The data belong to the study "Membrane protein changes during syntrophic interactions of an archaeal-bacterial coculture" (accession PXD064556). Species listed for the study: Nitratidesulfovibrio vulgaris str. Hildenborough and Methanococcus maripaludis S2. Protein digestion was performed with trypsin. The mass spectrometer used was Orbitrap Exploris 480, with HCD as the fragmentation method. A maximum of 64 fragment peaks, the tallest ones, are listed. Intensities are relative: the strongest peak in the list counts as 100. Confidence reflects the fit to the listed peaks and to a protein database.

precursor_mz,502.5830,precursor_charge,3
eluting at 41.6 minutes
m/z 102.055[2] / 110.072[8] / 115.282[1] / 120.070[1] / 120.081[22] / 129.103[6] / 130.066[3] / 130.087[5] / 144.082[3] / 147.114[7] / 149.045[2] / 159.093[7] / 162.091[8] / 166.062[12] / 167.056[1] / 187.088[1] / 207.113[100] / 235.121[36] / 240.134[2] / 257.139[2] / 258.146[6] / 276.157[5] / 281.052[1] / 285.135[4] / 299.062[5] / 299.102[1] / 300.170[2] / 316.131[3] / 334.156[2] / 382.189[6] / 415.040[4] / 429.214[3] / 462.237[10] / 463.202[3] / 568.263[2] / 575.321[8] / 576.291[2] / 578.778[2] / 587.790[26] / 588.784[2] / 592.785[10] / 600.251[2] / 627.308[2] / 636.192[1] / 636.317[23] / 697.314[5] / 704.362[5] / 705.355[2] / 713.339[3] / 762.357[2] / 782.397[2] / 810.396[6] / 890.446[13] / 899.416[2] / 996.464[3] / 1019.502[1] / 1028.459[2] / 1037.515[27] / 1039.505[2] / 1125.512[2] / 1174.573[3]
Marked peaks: 147.11 [y1], 276.16 [y2], 462.24 [y3], 575.32 [y4], 704.36 [y5], 890.45 [y6], 1037.52 [y7], 1174.57 [y8], 587.79 [y8++], 636.32 [y9++], 129.10 [y1-H2O], 130.09 [y1-NH3], 258.15 [y2-H2O], 130.07 [y2-NH3++], 1019.50 [y7-H2O], 627.31 [y9-H2O++], 207.11 [a2], 235.12 [int(PH)], 257.14 [int(HF-CO)], 285.14 [int(HF)], 300.17 [int(LW)], 316.13 [int(WE)], 334.16 [int(FW)], 382.19 [int(FPH)], 429.21 [int(WEL)], 463.20 [int(FWE)], 697.31 [int(PHFWE)], 810.40 [int(PHFWEL)], 102.06 [imm. E], 110.07 [imm. H], 120.08 [imm. F], 159.09 [imm. W]
Peptide: SFPHFWELWEK
Probability correct: 99%
Modifications: none
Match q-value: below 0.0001
Source protein: 3-phosphoshikimate 1-carboxyvinyltransferase (aroA, Q72EV5)
Location: 426-436
Neutral mass: 1504.727 Da
Stretches of unproven order: S1-F2